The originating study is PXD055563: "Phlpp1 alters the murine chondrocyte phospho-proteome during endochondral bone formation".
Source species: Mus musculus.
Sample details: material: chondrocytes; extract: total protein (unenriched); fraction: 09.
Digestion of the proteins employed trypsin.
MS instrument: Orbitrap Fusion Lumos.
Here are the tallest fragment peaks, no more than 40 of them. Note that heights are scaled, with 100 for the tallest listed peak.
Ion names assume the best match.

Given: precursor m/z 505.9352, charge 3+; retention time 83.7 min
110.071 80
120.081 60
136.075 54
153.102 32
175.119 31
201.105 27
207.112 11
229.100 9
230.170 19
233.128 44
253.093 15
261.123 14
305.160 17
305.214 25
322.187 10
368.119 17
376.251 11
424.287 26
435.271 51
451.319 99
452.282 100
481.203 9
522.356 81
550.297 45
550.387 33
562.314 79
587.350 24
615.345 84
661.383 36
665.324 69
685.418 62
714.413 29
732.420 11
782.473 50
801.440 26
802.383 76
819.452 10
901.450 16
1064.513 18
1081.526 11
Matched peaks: 452.282 = b1; 615.345 = b2; 110.071 = immonium H; 802.383 = y6; 665.324 = y5; 120.081 = immonium F; 136.075 = immonium Y; 435.271 = y3; 550.297 = y4; 175.119 = y1; 714.413 = b3; 424.287 = a1; 305.214 = intact tag; 587.350 = a2; 1064.513 = y8; 305.160 = y2-17; 368.119 = internal HN(+0.98)D; 901.450 = y7; 253.093 = internal HN(+0.98); 1081.526 = b6; 322.187 = y2; 481.203 = internal HN(+0.98)DI
Potential peptides:
#1 (+304.21)-FYVHN(+0.98)DIFR, 0.99
PTMs: a TMTpro tag on the N-terminus and deamidation on N5; Calculated monoisotopic mass: 1514.7843 Da; Bonds covered: 8 of 8; Protein: Ras GTPase-activating protein-binding protein 1 (G3bp1, P97855); Protein positions: 124-132; Species: Mus musculus; Stretches of unproven order: none